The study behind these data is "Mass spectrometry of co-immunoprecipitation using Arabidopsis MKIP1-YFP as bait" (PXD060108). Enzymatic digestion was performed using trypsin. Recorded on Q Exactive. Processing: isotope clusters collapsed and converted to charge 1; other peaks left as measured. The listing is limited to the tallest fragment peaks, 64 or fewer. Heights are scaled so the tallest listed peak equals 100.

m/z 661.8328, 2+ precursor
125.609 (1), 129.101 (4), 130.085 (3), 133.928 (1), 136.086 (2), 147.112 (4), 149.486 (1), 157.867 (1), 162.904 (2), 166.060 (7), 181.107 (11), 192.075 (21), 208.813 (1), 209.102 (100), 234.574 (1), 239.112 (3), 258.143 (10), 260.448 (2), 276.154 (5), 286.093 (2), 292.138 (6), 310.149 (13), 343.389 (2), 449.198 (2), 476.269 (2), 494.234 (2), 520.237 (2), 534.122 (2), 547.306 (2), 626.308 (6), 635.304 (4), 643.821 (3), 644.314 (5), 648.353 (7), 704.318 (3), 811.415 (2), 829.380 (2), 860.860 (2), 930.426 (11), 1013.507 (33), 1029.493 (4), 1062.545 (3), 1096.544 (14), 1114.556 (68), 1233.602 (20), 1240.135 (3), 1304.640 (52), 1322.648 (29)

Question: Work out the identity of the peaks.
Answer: y1 +K at 147.11 | y2 +E at 276.15 | y4 +TV at 476.27 | y5 +A at 547.31 | y6 +T at 648.35 | y7 +Y at 811.42 | y9 +TT at 1013.51 | y10 +T at 1114.56 | y11²⁺ +H at 626.31 | b2 +AH at 209.10 | b3 +T at 310.15 | y1-H2O at 129.10 | y1-NH3 at 130.09 | y2-H2O at 258.14 | y10-H2O at 1096.54 | y11-H2O at 1233.60 | b3-H2O at 292.14 | b5-H2O at 494.23 | b8-H2O at 829.38 | b9-H2O at 930.43 | b10-H2O at 1029.49 | a2 at 181.11 | precursor at 1322.65 | internal HT at 239.11

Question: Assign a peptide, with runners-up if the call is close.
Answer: AHTTTYTATVEK [confident]